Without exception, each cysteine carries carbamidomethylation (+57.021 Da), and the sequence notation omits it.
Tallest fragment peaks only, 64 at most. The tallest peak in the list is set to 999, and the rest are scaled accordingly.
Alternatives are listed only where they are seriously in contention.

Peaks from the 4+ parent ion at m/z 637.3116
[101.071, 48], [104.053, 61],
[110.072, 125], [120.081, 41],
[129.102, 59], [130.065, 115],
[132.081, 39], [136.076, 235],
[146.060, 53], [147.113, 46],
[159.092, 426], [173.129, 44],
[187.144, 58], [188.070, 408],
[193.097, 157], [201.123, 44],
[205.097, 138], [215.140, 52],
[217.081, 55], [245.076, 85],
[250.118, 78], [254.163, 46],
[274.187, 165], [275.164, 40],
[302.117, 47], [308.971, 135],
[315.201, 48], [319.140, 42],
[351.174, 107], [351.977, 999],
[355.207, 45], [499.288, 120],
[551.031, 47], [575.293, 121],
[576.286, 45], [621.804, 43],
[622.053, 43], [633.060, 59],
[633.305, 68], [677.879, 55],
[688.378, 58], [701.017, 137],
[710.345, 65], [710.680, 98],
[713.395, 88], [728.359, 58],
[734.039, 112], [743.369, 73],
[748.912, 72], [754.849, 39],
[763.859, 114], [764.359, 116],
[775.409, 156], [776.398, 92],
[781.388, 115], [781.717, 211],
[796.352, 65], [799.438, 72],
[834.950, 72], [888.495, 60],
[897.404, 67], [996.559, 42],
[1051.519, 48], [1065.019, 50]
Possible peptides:
- HPN(deam)QQHVVATGGQDGMLSIWDVR (about even, 40%)
- HPNQQHVVATGGQDGMLSIWDVR via the M+1 peak (less likely, 15%)
- HPNQQHVVATGGQ(deam)DGMLSIWDVR (less likely, 10%)
- HPNQ(deam)QHVVATGGQDGMLSIWDVR (less likely, 10%)
- none of these (less likely, 25%)
Precursor neutral mass: 2545.217 Da
Peak assignments (first sequence):
101.071,imm. Q
104.053,imm. M
110.072,imm. H
159.092,imm. W
274.187,y2
575.293,y4
633.060,parent-17(4+)
633.305,parent-17(4+) 13C
688.378,y5
775.409,y6
888.495,y7

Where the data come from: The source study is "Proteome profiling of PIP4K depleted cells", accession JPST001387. The sample analysed here came from Homo sapiens. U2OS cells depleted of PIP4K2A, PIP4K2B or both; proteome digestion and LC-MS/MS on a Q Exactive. Sample conditions: strain: U2OS; material: cells. Digestion: trypsin. Acquisition instrument: Q Exactive.